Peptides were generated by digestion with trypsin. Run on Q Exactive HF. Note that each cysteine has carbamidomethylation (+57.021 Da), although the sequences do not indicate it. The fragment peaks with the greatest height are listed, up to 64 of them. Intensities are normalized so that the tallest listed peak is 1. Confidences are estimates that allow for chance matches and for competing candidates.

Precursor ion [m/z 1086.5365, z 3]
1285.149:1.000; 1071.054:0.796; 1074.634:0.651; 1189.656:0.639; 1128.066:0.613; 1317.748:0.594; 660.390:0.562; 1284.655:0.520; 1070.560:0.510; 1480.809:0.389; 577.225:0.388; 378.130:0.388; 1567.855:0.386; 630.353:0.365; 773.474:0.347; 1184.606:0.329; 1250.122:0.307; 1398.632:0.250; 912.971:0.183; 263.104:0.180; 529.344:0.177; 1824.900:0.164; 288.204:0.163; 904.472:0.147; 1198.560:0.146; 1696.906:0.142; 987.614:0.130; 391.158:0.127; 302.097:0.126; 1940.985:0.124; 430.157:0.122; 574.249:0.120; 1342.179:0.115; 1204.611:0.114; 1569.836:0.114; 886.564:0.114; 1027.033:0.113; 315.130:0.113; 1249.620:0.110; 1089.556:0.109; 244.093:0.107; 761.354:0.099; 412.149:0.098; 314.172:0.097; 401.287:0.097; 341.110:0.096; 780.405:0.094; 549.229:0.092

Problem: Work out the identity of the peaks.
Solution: int DQ (244.09), int FD (263.10), y2 (288.20), int DDA (302.10), int IAE (314.17), int FDD (378.13), b4 (391.16), y3 (401.29), y4 (529.34), a6 (549.23), b6 (577.23), y5 (660.39), b8 (761.35), y6 (773.47), y7 (886.56), y15-NH3(2+) (904.47), y15(2+) (912.97), y8 (987.61), y17(2+) (1027.03), y18(2+) (1070.56), y18(2+)+i (1071.05), y9 (1074.63), y19(2+) (1128.07), y20(2+) (1184.61), y10 (1189.66), y22(2+) (1284.66), y22(2+)+i (1285.15), y11 (1317.75), y12 (1480.81), y13 (1567.86), y14 (1696.91)

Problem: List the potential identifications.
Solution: GAFDDAIAELDSLDQESYKDSTLIMQLLR
Reliability: 0.99
Also possible: none in contention

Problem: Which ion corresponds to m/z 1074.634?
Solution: m/z 1074.634 is y9: the last 9 residues (STLIMQLLR), charge 1+.

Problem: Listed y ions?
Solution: y2, y3, y4, y5, y6, y7, y8, y9, y10, y11, y12, y13, y14, y15, y17, y18, y19, y20 and y22.

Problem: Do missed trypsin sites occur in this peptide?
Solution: 1 altogether: after K19.